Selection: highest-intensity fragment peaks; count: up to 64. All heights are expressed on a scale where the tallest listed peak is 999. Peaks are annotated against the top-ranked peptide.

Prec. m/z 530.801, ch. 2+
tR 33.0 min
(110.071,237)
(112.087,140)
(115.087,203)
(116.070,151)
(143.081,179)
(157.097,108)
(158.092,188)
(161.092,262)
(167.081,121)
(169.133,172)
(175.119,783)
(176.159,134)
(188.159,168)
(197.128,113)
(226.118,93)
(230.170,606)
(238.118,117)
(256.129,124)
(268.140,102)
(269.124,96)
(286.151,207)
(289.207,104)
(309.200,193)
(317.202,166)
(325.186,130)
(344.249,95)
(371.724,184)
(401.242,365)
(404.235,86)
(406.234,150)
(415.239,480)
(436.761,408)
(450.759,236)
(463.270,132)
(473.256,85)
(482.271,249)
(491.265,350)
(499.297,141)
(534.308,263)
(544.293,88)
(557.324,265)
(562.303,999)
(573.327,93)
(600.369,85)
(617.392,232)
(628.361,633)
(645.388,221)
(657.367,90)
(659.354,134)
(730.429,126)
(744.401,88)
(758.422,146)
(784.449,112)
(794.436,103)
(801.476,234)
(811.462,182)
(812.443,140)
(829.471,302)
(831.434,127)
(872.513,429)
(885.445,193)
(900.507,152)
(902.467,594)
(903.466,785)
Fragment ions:
y1: 175.119
y4: 499.297
y6: 657.367
y7: 744.401
b1: 317.202
b2: 404.235
b3: 491.265
b4: 562.303
b5: 659.354
b6: 758.422
y1-17: 158.092
y2-17: 286.151
y4-17: 482.271
b3-18: 473.256
b4-18: 544.293
a1: 289.207
a3: 463.270
a4: 534.308
a6: 730.429
internal-SAP-18: 238.118
internal-SAP: 256.129
internal-PVQ: 325.186
immonium R-17: 112.087
cleaved tag: 230.170
Peptide: [+229.1629]-SSSAPVQR
ID confidence: almost certain
Mods: a TMT 6/10/11-plex tag on the N-terminus | Calculated monoisotopic mass: 1059.5876 Da | Matched intensity: 38% | Cleavages seen: 7 of 7 | Taxon: Homo sapiens | Neutral mass: 1059.587 Da | Order not shown by the fragments: none

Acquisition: organism=Homo sapiens. Conditions of this sample: strain: KKU-100; material: biliary tract cancer cells; extract: whole proteome. Digestion: trypsin. The peptides were measured on Q Exactive.